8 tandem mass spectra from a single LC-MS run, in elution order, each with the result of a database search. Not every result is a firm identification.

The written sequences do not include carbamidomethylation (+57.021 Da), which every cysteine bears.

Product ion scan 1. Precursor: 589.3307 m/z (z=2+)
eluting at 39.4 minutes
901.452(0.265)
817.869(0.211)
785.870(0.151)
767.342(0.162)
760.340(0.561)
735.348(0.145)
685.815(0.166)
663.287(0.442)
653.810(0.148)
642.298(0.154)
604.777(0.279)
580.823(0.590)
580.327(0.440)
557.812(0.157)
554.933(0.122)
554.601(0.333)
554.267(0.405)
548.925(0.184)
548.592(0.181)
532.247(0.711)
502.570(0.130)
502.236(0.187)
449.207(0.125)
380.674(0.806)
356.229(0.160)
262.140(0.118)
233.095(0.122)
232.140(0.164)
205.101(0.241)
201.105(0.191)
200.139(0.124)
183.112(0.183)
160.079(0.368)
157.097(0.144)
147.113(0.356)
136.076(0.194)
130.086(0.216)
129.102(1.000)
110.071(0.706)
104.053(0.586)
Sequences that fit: {"QGKIDFKVDK": "60%"}
Peak labels: 129.10 y1-H2O; 130.09 y1-NH3; 147.11 y1; 262.14 y2; 580.33 precursor-H2O^2; 580.82 precursor-NH3^2

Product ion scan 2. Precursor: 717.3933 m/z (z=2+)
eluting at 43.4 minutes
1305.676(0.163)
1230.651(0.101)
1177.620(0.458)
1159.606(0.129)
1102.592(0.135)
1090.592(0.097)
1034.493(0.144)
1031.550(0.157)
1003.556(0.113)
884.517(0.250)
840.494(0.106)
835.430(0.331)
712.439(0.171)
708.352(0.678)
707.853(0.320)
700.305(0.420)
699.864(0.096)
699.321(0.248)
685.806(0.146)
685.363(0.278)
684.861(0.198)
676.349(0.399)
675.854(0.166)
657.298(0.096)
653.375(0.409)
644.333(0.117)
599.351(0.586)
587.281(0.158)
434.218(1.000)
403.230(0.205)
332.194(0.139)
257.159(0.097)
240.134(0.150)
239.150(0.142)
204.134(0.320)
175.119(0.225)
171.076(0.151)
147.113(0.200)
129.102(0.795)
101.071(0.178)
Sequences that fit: {"KQSSYQLPVAQGK": "99%"}
Molecular formula: C63H104N18O20
Peak labels: 101.07 imm(Q); 129.10 y1-H2O; 147.11 y1; 204.13 y2; 239.15 b2-H2O; 240.13 b2-NH3; 257.16 b2; 332.19 y3; 403.23 y4; 599.35 y6; 644.33 b12^2; 712.44 y7; 835.43 b7; 840.49 y8; 1003.56 y9; 1031.55 b9; 1090.59 y10; 1102.59 b10; 1159.61 y11-H2O; 1177.62 y11; 1230.65 b11; 1305.68 y12

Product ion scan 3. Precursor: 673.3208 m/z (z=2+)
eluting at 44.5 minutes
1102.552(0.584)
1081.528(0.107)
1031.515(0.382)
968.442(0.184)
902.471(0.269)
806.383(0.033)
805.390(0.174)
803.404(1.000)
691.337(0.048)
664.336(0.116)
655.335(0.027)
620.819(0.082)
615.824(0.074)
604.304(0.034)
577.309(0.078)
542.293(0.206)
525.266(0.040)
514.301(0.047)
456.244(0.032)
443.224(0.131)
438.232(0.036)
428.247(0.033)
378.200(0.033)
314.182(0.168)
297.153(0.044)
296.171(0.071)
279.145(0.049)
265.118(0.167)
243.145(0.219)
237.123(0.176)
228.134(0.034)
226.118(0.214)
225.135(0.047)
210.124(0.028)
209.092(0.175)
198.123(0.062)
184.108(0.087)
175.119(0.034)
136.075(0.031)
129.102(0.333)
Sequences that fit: {"TYIYNSATEQR": "99%"}
Molecular formula: C58H88N16O21; From protein: Protein translocase subunit SecA (secA, A0AAQ0LVM8)
Peak labels: 136.08 imm(Y); 175.12 y1; 237.12 a2; 265.12 b2; 378.20 b3; 604.30 y5; 691.34 y6; 968.44 y8; 1081.53 y9
Likely interfering peptide: NKAEVPEGTFPR (2+), giving 243.15 b2; 314.18 b3; 443.22 b4; 542.29 b5; 577.31 y5; 803.40 y7; 902.47 y8; 1031.52 y9; 1102.55 y10

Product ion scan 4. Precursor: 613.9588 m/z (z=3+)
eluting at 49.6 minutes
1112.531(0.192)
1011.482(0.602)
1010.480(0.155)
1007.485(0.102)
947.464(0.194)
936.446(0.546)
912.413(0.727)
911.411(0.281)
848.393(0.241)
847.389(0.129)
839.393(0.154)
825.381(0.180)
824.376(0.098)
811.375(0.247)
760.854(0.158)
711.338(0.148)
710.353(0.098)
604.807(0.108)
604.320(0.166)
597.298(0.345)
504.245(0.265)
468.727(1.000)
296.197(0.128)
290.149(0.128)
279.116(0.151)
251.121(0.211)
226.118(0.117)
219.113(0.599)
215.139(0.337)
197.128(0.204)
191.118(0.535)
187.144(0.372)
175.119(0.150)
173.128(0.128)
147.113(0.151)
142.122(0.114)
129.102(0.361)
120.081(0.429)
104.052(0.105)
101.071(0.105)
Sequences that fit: {"AFTSQDDQEIKECIR": "60%"}
Peak labels: 101.07 imm(Q); 120.08 imm(F); 175.12 y1; 191.12 a2; 219.11 b2; 760.85 y12^2; 811.38 y13^2; 824.38 b14-H2O^2

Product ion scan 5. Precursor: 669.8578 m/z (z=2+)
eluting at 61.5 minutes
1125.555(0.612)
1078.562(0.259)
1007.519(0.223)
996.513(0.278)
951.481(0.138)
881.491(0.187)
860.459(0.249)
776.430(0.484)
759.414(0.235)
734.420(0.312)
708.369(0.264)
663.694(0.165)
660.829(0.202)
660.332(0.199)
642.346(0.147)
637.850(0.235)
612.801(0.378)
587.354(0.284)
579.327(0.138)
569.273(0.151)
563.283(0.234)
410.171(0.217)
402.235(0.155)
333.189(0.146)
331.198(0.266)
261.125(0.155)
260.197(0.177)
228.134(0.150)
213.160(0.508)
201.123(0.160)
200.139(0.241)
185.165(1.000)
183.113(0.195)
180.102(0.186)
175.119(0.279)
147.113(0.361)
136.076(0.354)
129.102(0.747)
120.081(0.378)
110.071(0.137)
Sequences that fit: {"LVEDFFGKAPSK selected as M+1": "90%"}
Molecular formula: C63H96N14O18
Peak labels: 120.08 imm(F); 129.10 y1-H2O; 147.11 y1; 185.17 a2; 200.14 int. KA; 213.16 b2; 331.20 y3; 402.24 y4; 410.17 int. DFF; 563.28 y10^2; 587.35 y6; 734.42 y7; 881.49 y8; 996.51 y9; 1007.52 b9; 1125.56 y10

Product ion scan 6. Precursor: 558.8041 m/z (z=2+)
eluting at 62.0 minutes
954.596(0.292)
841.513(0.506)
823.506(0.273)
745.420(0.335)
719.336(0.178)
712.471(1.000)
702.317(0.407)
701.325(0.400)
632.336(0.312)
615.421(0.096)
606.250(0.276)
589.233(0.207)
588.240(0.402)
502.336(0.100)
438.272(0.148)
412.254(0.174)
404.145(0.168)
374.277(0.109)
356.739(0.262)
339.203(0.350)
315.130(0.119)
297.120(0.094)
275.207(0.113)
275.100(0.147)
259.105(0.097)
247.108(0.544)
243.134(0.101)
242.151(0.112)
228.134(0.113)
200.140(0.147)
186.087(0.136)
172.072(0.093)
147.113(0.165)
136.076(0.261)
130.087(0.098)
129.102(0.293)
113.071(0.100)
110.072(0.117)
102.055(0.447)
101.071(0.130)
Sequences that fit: {"GNSLLTELNR": "90%"}
Molecular formula: C46H81N15O17
Peak labels: 102.06 imm(E); 172.07 b2; 259.11 b3; 632.34 y5; 745.42 y6
Likely interfering peptide: QYEANIIEPLQVKK (3+), giving 147.11 y1; 275.21 y2; 374.28 y3; 502.34 y4; 606.25 b5; 615.42 y5; 712.47 y6; 719.34 b6; 841.51 y7; 954.60 y8

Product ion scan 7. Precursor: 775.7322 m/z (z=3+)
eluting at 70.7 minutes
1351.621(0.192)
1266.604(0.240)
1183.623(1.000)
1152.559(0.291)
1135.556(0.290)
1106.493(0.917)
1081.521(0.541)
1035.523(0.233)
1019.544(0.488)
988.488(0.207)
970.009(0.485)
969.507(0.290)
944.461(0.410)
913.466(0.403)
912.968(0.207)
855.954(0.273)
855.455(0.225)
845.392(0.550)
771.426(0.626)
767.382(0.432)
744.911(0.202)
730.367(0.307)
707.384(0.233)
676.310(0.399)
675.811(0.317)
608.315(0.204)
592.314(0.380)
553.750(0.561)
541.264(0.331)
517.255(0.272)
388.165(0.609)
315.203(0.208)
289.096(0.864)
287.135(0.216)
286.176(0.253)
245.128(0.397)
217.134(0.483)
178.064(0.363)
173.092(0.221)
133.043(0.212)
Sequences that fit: {"CQVLDGGGEILPSEVPHFSRK": "90%"}
Molecular formula: C101H161N29O32S; From protein: Na(+)-translocating NADH-quinone reductase subunit F (nqrF, A0A139L7E4)
Peak labels: 133.04 a1; 289.10 b2; 388.17 b3; 592.31 y10^2; 771.43 y6; 855.46 y16^2; 855.95 y16^2 iso1; 912.97 y17^2; 913.47 y17^2 iso1; 969.51 y18^2; 970.01 y18^2 iso1; 1081.52 b20-NH3^2; 1183.62 y10

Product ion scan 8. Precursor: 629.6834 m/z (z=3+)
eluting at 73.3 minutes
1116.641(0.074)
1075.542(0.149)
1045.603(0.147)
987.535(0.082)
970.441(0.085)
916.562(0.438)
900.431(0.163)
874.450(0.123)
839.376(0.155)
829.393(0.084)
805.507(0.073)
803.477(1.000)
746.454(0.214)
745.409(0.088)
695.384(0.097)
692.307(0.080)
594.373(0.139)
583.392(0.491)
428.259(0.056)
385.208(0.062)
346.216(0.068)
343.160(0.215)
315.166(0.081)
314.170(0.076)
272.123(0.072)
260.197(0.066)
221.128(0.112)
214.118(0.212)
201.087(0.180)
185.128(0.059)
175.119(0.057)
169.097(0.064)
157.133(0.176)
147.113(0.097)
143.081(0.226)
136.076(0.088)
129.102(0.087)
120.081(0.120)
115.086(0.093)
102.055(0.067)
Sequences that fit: {"RIPNLPIICDPSHIGGK": "90%"}
Molecular formula: C83H139N25O23S
Peak labels: 129.10 y1-H2O; 147.11 y1; 175.12 b3-H2O^2; 346.22 b6^2; 594.37 b5; 695.38 y7; 970.44 y9
Likely interfering peptide: AAAELGYPVIVR (2+), giving 143.08 b2; 214.12 b3; 343.16 b4; 583.39 y5; 746.45 y6; 803.48 y7; 916.56 y8; 1045.60 y9; 1116.64 y10

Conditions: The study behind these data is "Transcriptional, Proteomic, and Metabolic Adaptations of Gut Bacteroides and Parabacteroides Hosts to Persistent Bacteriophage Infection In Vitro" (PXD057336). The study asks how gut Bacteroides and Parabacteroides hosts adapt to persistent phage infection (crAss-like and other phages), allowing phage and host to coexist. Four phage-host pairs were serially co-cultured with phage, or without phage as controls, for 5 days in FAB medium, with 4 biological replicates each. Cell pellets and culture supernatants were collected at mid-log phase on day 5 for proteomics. Proteins were proteolysed with trypsin. Instrument used: Orbitrap Exploris 480. Fragmentation used: HCD.